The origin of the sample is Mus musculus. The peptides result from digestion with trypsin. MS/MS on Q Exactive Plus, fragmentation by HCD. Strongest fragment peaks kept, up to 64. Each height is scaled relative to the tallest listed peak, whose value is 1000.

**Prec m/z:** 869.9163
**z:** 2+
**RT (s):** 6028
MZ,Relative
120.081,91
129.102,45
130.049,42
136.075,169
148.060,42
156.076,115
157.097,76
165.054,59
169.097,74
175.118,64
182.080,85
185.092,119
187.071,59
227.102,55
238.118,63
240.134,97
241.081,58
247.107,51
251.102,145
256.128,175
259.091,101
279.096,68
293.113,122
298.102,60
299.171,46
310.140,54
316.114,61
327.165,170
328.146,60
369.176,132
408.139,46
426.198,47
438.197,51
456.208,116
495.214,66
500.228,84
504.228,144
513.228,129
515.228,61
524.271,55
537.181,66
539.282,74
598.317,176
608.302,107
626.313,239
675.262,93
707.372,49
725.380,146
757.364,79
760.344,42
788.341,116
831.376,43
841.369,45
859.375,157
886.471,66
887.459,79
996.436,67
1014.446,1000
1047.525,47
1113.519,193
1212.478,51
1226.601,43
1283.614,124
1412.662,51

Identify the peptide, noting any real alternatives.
{"SPAAEGLVPC[+57.0215]GSLC[+57.0215]IAH": "99%"}

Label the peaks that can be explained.
* 1014.446 = y9
* 626.313 = b7
* 1113.519 = y10
* 598.317 = a7
* 256.128 = b3
* 327.165 = b4
* 725.380 = b8
* 369.176 = internal-PAAE
* 513.228 = b6
* 1283.614 = y12
* 185.092 = b2
* 456.208 = b5
* 156.076 = y1
* 608.302 = b7-H2O
* 240.134 = internal-PAA
* 500.228 = y4
* 757.364 = y7
* 157.097 = a2
* 169.097 = internal-PA
* 539.282 = internal-PAAEGL
* 996.436 = y9-H2O
* 495.214 = b6-H2O
* 238.118 = b3-H2O
* 515.228 = internal-PC[+57.0215]GSL
* 187.071 = internal-EG
* 1412.662 = y13
* 438.197 = b5-H2O
* 707.372 = b8-H2O
* 426.198 = internal-PAAEG
* 299.171 = a4
* 1226.601 = y11

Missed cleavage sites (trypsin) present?
Count: 0.